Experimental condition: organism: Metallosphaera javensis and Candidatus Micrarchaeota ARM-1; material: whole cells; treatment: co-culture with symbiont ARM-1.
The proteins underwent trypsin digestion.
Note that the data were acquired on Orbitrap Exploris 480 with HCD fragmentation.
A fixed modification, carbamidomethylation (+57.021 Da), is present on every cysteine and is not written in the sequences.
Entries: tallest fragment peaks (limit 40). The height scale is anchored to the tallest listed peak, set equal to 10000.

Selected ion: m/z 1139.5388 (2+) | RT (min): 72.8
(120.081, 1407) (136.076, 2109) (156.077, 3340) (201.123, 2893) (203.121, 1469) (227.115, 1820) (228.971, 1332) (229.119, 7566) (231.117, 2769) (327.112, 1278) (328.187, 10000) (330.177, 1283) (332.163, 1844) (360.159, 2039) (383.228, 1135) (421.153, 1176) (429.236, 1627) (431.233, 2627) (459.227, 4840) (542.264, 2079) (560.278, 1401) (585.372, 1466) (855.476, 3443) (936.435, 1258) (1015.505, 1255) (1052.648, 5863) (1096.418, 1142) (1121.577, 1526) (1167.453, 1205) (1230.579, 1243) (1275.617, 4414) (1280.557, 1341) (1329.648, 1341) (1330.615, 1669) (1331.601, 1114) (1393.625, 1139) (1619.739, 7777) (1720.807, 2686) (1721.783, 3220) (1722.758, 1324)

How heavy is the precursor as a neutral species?
It is 2277.063 Da, since (m/z − 1.00728) × 2 gives that value.

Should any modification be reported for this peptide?
No, nothing to report.

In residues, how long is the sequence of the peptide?
Length: 20 residues.

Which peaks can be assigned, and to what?
Imm-Y at 136.076; y1 at 156.077; a2 at 201.123; internal-VM-CO at 203.121; y2 at 227.115; b2 at 229.119; internal-VM at 231.117; b3 at 328.187; internal-MVT at 332.163; internal-EVM at 360.159; internal-CPY at 421.153; a4 at 431.233; b4 at 459.227; y8 at 855.476; y9 at 1015.505; y11 at 1275.617; y14 at 1619.739

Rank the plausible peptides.
VEVMVTPSCPYCPYAALLAH
Conf.: 0.98

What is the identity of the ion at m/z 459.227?
What appears at m/z 459.227 is b4, namely the first 4 residues (VEVM), charge 1+.

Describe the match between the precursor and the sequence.
Theory gives m/z 1139.5389; the error is then -0.1 ppm.